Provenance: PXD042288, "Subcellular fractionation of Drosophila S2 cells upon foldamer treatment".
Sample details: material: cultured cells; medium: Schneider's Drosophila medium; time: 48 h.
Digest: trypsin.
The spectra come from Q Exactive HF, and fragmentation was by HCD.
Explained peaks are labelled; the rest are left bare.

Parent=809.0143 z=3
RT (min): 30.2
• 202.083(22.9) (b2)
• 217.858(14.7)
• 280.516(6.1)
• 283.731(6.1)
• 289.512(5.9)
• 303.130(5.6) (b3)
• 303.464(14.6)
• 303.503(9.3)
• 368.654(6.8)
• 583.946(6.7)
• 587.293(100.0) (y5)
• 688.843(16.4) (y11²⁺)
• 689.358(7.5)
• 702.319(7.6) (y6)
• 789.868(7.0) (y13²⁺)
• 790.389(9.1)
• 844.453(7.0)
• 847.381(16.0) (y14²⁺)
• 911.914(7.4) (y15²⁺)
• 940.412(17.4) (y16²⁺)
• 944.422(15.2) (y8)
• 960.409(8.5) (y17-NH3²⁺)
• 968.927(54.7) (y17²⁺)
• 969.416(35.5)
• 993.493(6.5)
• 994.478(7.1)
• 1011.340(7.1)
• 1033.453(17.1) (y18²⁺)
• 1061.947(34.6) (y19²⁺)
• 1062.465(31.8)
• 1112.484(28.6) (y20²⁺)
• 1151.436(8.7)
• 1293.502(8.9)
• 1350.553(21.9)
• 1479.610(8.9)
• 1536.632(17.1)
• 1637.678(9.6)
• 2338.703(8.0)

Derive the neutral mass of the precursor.
The neutral mass is 2424.021 Da, from (m/z − 1.00728) × 3.

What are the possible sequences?
SNTGEGGEDSDRYLNQDPNNSR [0.99]

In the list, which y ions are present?
y5, y6, y8, y11, y13, y14, y15, y16, y17, y18, y19 and y20.

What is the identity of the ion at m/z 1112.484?
That's y20²⁺ at m/z 1112.484, in other words the last 20 residues (TGEGGEDSDRYLNQDPNNSR), charge 2+.